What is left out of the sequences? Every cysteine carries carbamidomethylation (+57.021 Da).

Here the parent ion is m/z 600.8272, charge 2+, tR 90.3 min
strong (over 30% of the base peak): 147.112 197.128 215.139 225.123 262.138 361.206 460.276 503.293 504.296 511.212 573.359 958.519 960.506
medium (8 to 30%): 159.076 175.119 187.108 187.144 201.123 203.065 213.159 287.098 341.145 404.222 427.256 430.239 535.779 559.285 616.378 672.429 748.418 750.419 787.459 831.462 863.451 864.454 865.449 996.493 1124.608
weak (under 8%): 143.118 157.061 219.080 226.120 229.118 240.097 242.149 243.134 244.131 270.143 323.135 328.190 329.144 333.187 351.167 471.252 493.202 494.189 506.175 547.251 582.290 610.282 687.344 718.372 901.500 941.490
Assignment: ELGNDVLVVDK
Estimated confidence: very strong, 99%
Mods: none; Formula: C52H89N13O19; Precursor mass error: +0.1 ppm; Share of listed intensity explained: 49%; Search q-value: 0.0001; Organism: Bdellovibrio bacteriovorus; Neutral mass: 1199.640 Da; Residues whose order the peaks leave open: E1-L2
Ions assigned:
147.11 y1+
213.16 internal-VL
215.14 a2+
225.12 b2-H2O+
243.13 b2+
244.13 y2-H2O+
262.14 y2+
287.10 internal-GND
329.14 internal-NDV
361.21 y3+
427.26 internal-DVLV
460.28 y4+
471.25 y9-NH3++
511.21 b5-H2O+
573.36 y5+
610.28 b6-H2O+
672.43 y6+
787.46 y7+
901.50 y8+
941.49 y9-NH3+
958.52 y9+

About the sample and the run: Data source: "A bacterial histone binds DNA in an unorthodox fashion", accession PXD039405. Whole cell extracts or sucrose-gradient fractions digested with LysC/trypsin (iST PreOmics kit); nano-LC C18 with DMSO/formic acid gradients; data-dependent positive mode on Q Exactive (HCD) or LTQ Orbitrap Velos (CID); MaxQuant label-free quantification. Recorded for this sample: organism: Bdellovibrio bacteriovorus; material: cells; extract: whole cell extract; method: Q Exactive, HCD, 120 min gradient. Cleavage enzyme: trypsin. The technique used to fragment the peptides was HCD.